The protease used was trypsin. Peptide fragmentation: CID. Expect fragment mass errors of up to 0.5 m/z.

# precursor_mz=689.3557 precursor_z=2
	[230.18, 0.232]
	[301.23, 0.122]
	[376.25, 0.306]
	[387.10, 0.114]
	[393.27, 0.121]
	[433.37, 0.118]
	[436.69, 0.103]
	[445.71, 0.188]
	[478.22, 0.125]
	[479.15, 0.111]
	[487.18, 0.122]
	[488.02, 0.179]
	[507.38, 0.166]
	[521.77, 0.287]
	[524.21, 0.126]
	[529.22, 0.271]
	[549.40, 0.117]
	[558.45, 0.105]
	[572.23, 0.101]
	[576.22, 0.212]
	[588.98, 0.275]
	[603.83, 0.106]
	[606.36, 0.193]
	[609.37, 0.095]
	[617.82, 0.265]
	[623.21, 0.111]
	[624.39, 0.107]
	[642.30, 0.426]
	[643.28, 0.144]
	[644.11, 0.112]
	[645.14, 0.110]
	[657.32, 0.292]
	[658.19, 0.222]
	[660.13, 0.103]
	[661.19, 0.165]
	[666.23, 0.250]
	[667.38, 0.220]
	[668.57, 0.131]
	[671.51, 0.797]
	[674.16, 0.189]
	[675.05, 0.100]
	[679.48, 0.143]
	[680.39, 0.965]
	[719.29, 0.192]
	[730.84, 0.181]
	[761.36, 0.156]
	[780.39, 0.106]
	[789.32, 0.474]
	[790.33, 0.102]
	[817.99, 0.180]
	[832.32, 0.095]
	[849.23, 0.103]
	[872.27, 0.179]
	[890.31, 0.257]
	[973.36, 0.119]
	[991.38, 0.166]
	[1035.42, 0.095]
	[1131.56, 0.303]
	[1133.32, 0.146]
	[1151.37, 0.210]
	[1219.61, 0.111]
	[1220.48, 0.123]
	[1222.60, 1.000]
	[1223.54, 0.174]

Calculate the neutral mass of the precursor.
Using (m/z − 1.00728) × 2, the mass is 1376.697 Da.

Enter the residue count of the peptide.
It has 10 residues.

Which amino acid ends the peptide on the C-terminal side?
The residue is histidine (H).

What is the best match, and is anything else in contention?
(tmt)-AVEIFTTC(cam)AH (0.99)

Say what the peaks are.
b1 at 301.23, y3 at 387.10, y4 at 488.02, b3 at 529.22, y5 at 588.98, b4 at 642.30, b4 13C at 643.28, parent-H2O^2 at 680.39, b5 at 789.32, b5 13C at 790.33, y7 at 849.23, b6 at 890.31, b7-H2O at 973.36, b7 at 991.38, b8 at 1151.37, b9 at 1222.60, b9 13C at 1223.54

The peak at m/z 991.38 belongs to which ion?
That's b7 at m/z 991.38, in other words the first 7 residues (AVEIFTT), charge 1+.

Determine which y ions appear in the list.
y3, y4, y5 and y7.

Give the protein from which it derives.
Importin-9 (IPO9, Q96P70), residues 211 to 220.